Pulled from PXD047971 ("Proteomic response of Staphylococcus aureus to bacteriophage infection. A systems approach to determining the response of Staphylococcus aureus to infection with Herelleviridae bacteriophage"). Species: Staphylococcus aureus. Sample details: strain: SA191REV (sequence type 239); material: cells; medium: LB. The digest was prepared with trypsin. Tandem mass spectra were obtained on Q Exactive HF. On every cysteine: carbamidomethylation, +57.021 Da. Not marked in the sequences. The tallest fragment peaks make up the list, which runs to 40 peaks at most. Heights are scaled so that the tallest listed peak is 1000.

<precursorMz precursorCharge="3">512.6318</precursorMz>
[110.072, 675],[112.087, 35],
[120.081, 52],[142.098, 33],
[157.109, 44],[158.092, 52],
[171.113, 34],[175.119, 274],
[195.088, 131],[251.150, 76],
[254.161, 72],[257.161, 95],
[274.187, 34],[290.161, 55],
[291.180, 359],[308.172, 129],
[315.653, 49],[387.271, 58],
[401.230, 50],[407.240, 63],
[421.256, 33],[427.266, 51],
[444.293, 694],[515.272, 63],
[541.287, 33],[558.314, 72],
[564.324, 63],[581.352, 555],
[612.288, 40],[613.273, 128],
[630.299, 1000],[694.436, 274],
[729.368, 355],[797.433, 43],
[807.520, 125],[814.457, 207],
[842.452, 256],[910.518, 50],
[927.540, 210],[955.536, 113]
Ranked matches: {"RPFNDVLLHGLVR": "99%"}
PTMs: none
Chemical formula: C70H114N22O17
Monoisotopic mass: 1534.8732 Da
Precursor error: +0.2 ppm
Matched intensity: 96%
Bonds covered: 11 of 12
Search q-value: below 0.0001
From protein: Valine--tRNA ligase (valS, Q931Q1)
Measured neutral mass: 1534.874 Da
Order not shown by the fragments: R1-P2
Ion assignments:
m/z 110.072: imm(H)
m/z 112.087: imm(R-NH3)
m/z 120.081: imm(F)
m/z 157.109: y1-H2O
m/z 158.092: y1-NH3
m/z 171.113: internal GL
m/z 175.119: y1
m/z 195.088: internal HG
m/z 251.150: internal LH
m/z 254.161: b2
m/z 257.161: y2-NH3
m/z 274.187: y2
m/z 291.180: y5 2+
m/z 308.172: internal LHG
m/z 315.653: b5 2+
m/z 387.271: y3
m/z 401.230: b3
m/z 407.240: internal HGLV
m/z 421.256: internal LLHG
m/z 427.266: y4-NH3
m/z 444.293: y4
m/z 515.272: b4
m/z 564.324: y5-NH3
m/z 581.352: y5
m/z 612.288: b5-H2O
m/z 613.273: b5-NH3
m/z 630.299: b5
m/z 694.436: y6
m/z 729.368: b6
m/z 807.520: y7
m/z 814.457: a7
m/z 842.452: b7
m/z 927.540: a8
m/z 955.536: b8